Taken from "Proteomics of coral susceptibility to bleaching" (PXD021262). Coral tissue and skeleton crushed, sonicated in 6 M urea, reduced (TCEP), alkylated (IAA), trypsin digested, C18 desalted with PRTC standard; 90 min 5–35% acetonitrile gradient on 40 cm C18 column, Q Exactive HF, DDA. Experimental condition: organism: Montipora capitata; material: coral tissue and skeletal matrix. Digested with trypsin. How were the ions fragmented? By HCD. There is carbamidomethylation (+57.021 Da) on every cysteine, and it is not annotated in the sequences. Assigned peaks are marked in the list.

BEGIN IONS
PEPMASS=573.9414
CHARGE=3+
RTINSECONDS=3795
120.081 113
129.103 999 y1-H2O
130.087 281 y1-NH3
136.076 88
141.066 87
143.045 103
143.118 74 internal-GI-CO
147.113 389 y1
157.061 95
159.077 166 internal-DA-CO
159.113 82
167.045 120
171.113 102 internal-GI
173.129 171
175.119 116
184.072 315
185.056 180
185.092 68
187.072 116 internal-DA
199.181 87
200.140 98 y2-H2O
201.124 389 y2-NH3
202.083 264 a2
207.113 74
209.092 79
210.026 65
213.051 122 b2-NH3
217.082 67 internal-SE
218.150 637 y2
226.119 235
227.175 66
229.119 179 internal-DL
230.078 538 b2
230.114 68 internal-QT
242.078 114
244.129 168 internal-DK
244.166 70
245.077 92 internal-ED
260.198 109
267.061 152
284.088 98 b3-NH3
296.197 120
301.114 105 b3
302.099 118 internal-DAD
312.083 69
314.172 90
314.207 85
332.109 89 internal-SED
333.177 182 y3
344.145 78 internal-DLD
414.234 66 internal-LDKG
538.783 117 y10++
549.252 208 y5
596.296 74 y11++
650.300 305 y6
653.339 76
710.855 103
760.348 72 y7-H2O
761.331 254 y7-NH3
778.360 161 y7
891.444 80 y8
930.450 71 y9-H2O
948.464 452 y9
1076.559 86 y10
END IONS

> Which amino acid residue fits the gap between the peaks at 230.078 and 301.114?
The spacing comes out at 71.036. That corresponds to alanine (A), residue mass 71.037.

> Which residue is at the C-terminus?
K = lysine.

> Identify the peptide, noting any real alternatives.
NDADLDKGIQTSEDAK
Est. probability: 0.99

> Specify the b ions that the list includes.
b2 and b3.

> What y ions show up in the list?
y1, y2, y3, y5, y6, y7, y8, y9, y10 and y11.

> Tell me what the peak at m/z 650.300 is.
The peak at m/z 650.300 comes from y6, that is, the last 6 residues (TSEDAK), charge 1+.